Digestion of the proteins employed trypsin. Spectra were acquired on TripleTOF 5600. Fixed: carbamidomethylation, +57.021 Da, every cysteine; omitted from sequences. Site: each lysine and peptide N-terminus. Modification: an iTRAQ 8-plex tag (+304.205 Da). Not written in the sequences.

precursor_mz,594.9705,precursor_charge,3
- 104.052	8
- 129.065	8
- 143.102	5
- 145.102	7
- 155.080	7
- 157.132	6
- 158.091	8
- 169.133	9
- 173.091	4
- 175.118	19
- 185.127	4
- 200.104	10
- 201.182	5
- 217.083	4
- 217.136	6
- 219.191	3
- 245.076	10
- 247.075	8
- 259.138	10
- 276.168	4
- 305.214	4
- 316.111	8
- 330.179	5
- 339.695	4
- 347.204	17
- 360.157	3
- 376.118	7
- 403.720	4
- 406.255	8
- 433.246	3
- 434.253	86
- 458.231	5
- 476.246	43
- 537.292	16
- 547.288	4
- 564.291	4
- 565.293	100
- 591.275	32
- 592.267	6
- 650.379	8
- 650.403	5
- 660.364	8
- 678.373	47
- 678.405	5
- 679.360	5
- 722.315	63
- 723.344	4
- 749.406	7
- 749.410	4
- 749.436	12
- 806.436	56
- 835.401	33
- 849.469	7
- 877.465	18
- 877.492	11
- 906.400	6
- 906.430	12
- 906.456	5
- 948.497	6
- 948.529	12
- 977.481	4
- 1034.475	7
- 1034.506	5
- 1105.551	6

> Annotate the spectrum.
b(2) 565.293 | b(1) 434.253 | y(6) 722.315 | b(5) 806.436 | b(3) 678.373 | y(4) 476.246 | y(7) 835.401 | y(5) 591.275 | y(1) 175.118 | b(6) 877.465 | y(3) 347.204 | a(2) 537.292 | y(8) 906.430 | y(2)-17 259.138 | internal DE 245.076 | internal AGA 200.104 | y(1)-17 158.091 | b(3)-18 660.364 | internal AG 129.065 | a(3) 650.379 | internal MD 247.075 | internal DEA 316.111 | Imm-M 104.052 | a(1) 406.255 | internal MDE 376.118 | internal AT-18 155.080 | b(7) 948.497 | internal LA-28 157.132 | y(11) 1105.551 | y(4)-18 458.231 | y(3)-17 330.179 | y(10) 1034.506 | y(2) 276.168 | b(4) 749.410 | intact tag 305.214 | internal AT 173.091 | internal LA 185.127 | y(9) 977.481 | b(2)-18 547.288 | internal DE-28 217.083 | internal LMD 360.157

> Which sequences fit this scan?
EMLAGAALMDEATR (confidence 99%)